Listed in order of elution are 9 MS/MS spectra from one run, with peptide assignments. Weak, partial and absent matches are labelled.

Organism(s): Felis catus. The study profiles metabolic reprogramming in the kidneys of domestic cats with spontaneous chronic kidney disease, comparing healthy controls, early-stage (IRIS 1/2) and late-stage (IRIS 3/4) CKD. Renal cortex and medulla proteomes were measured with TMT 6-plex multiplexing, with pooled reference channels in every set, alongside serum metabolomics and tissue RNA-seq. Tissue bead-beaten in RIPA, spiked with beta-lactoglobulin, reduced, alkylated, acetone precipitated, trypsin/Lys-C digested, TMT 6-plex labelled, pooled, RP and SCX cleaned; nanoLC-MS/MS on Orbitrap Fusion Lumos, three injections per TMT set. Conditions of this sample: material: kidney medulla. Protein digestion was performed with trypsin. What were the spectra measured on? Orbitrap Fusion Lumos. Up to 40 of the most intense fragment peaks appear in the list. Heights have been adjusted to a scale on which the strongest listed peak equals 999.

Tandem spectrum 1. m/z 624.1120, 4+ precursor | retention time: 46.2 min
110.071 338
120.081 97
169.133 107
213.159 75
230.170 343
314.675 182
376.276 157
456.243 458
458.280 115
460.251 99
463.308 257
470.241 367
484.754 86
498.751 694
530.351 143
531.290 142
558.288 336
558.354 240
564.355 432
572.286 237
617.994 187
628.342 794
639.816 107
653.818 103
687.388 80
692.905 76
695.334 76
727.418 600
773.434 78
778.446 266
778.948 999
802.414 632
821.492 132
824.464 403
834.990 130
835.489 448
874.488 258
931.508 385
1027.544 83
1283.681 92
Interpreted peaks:
230.170  cleaved tag
314.675  y6 2+
460.251  y4
530.351  b3
531.290  y5
558.354  b6 2+
628.342  y6
778.948  b11 2+
824.464  y8
835.489  b12 2+
What it could be:
  TAK[TMT6plex]PMK[TMT6plex]PAASDLPVPAEGVR (highly likely, 90%)
Precursor error: -0.1 ppm

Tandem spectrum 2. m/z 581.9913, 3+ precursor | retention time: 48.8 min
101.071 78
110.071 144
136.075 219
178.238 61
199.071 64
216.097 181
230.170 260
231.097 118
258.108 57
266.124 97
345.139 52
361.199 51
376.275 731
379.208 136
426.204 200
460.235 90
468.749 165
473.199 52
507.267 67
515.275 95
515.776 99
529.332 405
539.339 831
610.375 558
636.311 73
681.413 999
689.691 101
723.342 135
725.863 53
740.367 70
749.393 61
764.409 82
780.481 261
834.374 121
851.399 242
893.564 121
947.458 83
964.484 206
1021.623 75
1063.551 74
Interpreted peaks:
101.071  immonium Q
110.071  immonium H
136.075  immonium Y
199.071  b2-NH3
216.097  b2
230.170  cleaved tag
258.108  int EQ
266.124  int HQ
345.139  b3
376.275  y1
379.208  int QIH
426.204  b7 2+
473.199  b4
507.267  int QIHQ
539.339  y2
610.375  y3
681.413  y4
723.342  b6
780.481  y5
834.374  b7-NH3
851.399  b7
893.564  y6
947.458  b8-NH3
964.484  b8
1021.623  y7
1063.551  b9
What it could be:
  TNEQIHQLVAAYK[TMT6plex] (almost certain, 99%)
Precursor error: +0.1 ppm

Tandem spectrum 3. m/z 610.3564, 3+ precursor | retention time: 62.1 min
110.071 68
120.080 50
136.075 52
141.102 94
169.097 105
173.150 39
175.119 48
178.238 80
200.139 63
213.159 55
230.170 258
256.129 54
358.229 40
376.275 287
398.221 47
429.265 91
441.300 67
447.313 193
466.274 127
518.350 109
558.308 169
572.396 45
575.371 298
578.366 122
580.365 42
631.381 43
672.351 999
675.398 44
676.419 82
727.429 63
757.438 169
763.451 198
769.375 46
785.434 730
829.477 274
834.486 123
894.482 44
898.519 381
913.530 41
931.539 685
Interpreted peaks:
141.102  int PA-CO
169.097  int PA
230.170  cleaved tag
256.129  int PAS
358.229  b2
376.275  y1
429.265  b3
447.313  y2
466.274  y8 2+
518.350  y3
558.308  b4
575.371  y4
672.351  b5
676.419  y5
757.438  a6
763.451  y6
785.434  b6
834.486  y7
898.519  b7
913.530  y8-H2O
931.539  y8
What it could be:
  [TMT6plex]-GAAQ[Deamidated]NIIPASTGAAK[TMT6plex] (highly likely, 90%)
  [TMT6plex]-GAAQN[Deamidated]IIPASTGAAK[TMT6plex] (less likely, 5%)
Precursor error: +0.7 ppm

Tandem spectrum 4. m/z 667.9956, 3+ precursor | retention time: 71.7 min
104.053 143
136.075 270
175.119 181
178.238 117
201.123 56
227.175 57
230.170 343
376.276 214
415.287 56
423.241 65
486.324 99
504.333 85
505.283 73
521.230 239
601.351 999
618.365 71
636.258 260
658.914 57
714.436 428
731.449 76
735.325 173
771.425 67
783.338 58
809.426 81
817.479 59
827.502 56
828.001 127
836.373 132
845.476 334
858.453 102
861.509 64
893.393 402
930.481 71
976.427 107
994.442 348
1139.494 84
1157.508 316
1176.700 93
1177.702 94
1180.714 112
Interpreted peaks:
104.053  immonium M
136.075  immonium Y
175.119  y1
201.123  int TV
230.170  cleaved tag
415.287  b2
423.241  b6 2+
486.324  b3
521.230  y3
601.351  b4
636.258  y4
714.436  b5
735.325  y5
817.479  a6
836.373  y6
845.476  b6
893.393  y7
976.427  y8-H2O
994.442  y8
1139.494  y9-H2O
1157.508  y9
What it could be:
  K[TMT6plex]GADIMYTGTVDC[Carbamidomethyl]WR (almost certain, 98%)
Precursor error: -0.1 ppm

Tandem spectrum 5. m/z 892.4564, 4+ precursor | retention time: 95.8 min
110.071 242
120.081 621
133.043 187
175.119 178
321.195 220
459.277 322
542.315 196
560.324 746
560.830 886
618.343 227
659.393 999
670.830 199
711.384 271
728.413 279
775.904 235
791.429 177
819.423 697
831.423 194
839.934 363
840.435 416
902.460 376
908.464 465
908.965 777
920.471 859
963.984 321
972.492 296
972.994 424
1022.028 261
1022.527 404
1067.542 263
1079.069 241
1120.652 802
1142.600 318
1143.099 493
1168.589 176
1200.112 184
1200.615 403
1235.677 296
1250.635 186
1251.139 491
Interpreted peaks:
110.071  immonium H
120.081  immonium F
133.043  immonium C(cam)
175.119  y1
459.277  b2
542.315  b3-H2O
560.324  b3
560.830  y8 2+
618.343  y9 2+
659.393  b4
711.384  y10 2+
775.904  y11 2+
791.429  a5
819.423  b5
831.423  y12-NH3 2+
839.934  y12 2+
840.435  y12 2+ 13C
902.460  b6-H2O
908.464  y13 2+
908.965  y13 2+ 13C
920.471  b6
963.984  y14-NH3 2+
972.492  y14 2+
972.994  y14 2+ 13C
1022.028  y15 2+
1022.527  y15 2+ 13C
1067.542  b7
1120.652  y8
1142.600  y18 2+
1143.099  y18 2+ 13C
1168.589  b8
1200.112  y19 2+
1200.615  y19 2+ 13C
1235.677  y9
1250.635  y20 2+
1251.139  y20 2+ 13C
What it could be:
  [TMT6plex]-TQTVC[Carbamidomethyl]TFTN[Deamidated]GALVQHQEWDGK[TMT6plex]ESTITR (almost certain, 98%)
Precursor error: +2.5 ppm

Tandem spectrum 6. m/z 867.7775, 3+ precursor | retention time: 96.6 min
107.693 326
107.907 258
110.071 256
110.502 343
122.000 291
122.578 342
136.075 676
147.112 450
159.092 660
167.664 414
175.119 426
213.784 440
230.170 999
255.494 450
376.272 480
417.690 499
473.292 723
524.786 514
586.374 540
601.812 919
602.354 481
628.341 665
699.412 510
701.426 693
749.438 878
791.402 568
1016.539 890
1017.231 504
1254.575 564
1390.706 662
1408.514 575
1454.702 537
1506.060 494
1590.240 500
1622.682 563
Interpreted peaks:
136.075  immonium Y
175.119  y1
230.170  cleaved tag
473.292  b2
524.786  b7 2+
586.374  b3
628.341  y6
749.438  b4
791.402  y7
1254.575  y12
1454.702  y14
What it could be:
  K[TMT6plex]DLYANNVLSGGTTM[Oxidation]YPGIADR (about even, 55%)
  [TMT6plex]-KDLYANNVLSGGTTM[Oxidation]YPGIADR (less likely, 35%)

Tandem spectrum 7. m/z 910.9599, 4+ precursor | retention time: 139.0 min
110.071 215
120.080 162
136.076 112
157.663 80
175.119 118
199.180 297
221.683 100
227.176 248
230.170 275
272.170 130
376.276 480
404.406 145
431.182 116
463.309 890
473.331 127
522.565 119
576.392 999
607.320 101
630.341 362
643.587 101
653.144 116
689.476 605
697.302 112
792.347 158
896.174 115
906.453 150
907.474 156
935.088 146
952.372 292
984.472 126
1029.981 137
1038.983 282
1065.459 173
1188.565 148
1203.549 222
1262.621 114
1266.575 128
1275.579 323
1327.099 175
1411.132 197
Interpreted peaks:
110.071  immonium H
120.080  immonium F
199.180  int LL-CO
227.176  int LL
230.170  cleaved tag
376.276  y1
463.309  y2
576.392  y3
689.476  y4
792.347  b5
906.453  precursor-H2O 4+
952.372  b6
1029.981  b16-H2O 2+
1038.983  b16 2+
1065.459  b7
1203.549  b21 2+
1266.575  b23-H2O 2+
1275.579  b23 2+
1411.132  b26-H2O 2+
What it could be:
  [TMT6plex]-AESC[Carbamidomethyl]DC[Carbamidomethyl]LQGFQLTHSLGGGTGSGMGTLLISK[TMT6plex] (highly likely, 90%)
Precursor error: +0.1 ppm
Termini: one end was not made by the enzyme

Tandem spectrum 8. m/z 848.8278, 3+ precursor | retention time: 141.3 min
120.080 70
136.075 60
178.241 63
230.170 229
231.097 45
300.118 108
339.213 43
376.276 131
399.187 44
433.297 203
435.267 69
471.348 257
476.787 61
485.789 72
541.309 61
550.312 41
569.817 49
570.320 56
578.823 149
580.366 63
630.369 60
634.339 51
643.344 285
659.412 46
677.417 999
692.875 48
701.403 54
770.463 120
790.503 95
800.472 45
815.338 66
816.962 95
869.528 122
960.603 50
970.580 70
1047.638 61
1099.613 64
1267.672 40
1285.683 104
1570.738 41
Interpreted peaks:
120.080  immonium F
230.170  cleaved tag
231.097  int TE
300.118  int PSD
339.213  y4 2+
376.276  y1
399.187  int PSDV
433.297  y2
435.267  b6 2+
471.348  b2
476.787  b7-H2O 2+
485.789  b7 2+
541.309  b8-H2O 2+
550.312  b8 2+
569.817  b9-H2O 2+
570.320  b9-H2O 2+ 13C
578.823  b9 2+
580.366  y3
634.339  b10-H2O 2+
643.344  b10 2+
677.417  y4
692.875  b11 2+
770.463  b5
790.503  y5
869.528  b6
960.603  y7
970.580  b7
1047.638  y8
1099.613  b8
1267.672  b10-H2O
1285.683  b10
What it could be:
  K[TMT6plex]LPSDVTEGEVISLGLPFGK[TMT6plex] (more likely than not, 75%)
  [TMT6plex]-KLPSDVTEGEVISLGLPFGK[TMT6plex] (less likely, 25%)

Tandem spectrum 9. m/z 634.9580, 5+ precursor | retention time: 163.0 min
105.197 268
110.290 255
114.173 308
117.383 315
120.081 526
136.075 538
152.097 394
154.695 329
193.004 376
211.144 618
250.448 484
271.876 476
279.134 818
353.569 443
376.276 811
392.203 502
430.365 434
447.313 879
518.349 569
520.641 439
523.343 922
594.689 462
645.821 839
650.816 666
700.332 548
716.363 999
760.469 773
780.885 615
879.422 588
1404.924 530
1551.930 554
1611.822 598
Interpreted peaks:
120.081  immonium F
376.276  y1
392.203  b5 2+
447.313  y2
518.349  y3
650.816  b10-H2O 2+
716.363  b11 2+
760.469  y5
780.885  b12 2+
879.422  b14-H2O 2+
What it could be:
  [TMT6plex]-AVMDHVSDSFLETNVPLLVLIEAAK[TMT6plex] with an M+1 precursor (highly likely, 90%)